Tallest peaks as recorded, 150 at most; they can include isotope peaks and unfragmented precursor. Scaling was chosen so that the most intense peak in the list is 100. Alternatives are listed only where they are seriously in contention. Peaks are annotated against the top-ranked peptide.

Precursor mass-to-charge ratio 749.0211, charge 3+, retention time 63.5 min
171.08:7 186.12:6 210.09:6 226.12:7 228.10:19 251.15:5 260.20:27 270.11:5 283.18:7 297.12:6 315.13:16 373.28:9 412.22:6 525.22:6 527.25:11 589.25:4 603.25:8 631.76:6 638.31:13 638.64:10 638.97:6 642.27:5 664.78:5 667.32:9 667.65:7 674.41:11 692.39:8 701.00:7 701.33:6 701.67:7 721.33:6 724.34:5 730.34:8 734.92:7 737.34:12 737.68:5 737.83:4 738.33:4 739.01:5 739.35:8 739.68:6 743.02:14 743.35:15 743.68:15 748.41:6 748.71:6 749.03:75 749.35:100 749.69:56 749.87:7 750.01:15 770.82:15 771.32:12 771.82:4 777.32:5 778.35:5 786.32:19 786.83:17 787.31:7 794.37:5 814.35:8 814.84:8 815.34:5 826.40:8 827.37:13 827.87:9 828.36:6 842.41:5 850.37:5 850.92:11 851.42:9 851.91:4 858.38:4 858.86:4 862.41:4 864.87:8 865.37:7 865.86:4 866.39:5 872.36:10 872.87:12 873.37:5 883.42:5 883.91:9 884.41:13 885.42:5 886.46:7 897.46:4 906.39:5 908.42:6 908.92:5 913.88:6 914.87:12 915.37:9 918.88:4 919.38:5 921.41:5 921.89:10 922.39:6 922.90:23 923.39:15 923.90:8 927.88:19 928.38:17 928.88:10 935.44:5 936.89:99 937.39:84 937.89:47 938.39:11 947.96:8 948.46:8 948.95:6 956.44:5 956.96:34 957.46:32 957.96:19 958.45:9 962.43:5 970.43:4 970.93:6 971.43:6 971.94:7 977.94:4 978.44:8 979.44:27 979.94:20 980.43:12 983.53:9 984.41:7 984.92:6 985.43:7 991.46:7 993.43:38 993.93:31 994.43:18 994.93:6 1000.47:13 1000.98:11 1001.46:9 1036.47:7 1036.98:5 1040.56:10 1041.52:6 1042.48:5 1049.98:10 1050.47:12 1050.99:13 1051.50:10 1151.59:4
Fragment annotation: no ion series assigned
Likeliest peptide: unassigned

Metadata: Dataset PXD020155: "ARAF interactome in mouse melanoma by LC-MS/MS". Derived from Mus musculus. The digestion used trypsin. The mass spectrometer used was Q Exactive HF-X, with HCD as the fragmentation method.